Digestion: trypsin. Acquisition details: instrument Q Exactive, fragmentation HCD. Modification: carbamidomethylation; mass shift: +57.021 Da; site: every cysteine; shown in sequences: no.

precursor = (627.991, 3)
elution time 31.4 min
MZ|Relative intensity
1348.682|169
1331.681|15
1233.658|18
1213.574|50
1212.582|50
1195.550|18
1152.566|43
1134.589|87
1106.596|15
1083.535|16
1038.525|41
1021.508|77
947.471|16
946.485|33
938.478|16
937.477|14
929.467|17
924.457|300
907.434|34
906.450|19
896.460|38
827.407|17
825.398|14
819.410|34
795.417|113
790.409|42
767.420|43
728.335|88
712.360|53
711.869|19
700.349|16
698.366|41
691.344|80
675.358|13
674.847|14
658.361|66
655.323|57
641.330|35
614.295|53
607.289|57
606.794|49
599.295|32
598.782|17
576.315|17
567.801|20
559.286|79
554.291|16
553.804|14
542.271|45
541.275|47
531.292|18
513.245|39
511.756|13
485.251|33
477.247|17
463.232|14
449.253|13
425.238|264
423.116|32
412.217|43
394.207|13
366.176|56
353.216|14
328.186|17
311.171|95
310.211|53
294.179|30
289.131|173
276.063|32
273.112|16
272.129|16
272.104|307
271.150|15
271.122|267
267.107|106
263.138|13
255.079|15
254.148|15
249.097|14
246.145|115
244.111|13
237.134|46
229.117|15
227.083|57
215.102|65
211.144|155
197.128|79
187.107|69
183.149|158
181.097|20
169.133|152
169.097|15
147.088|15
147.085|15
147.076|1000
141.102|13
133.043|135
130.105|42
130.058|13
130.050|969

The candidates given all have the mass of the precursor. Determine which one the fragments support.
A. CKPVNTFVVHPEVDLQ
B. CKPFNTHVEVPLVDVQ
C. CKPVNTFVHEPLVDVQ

Select C (CKPVNTFVHEPLVDVQ). Match counts for b and y ions: 6 for A, 9 for B and 13 for C.

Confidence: confident
Labelled peaks: 147.076 [y(1)], 246.145 [y(2)], 289.131 [b(2)], 485.251 [b(4)], 599.295 [b(5)], 700.349 [b(6)], 946.485 [b(8)], 1083.535 [b(9)], 542.271 [b(9)^2], 1212.582 [b(10)], 606.794 [b(10)^2], 655.323 [b(11)^2], 711.869 [b(12)^2], 130.050 [y(1)-NH3], 229.117 [y(2)-NH3], 271.122 [b(2)-H2O], 272.104 [b(2)-NH3], 929.467 [b(8)-NH3], 1195.550 [b(10)-NH3], 133.043 [a(1)], 169.133 [internal PV-CO], 183.149 [internal PL-CO], 187.107 [internal VD-CO], 197.128 [internal PV], 211.144 [internal PL], 215.102 [internal VD], 237.134 [internal VH], 249.097 [internal HE-H2O], 267.107 [internal HE], 310.211 [internal PLV], 311.171 [internal PVN], 328.186 [internal LVD], 366.176 [internal VHE], 412.217 [internal PVNT], 425.238 [internal PLVD], 463.232 [internal VHEP], 477.247 [internal HEPL], 513.245 [internal FVHE], 559.286 [internal PVNTF]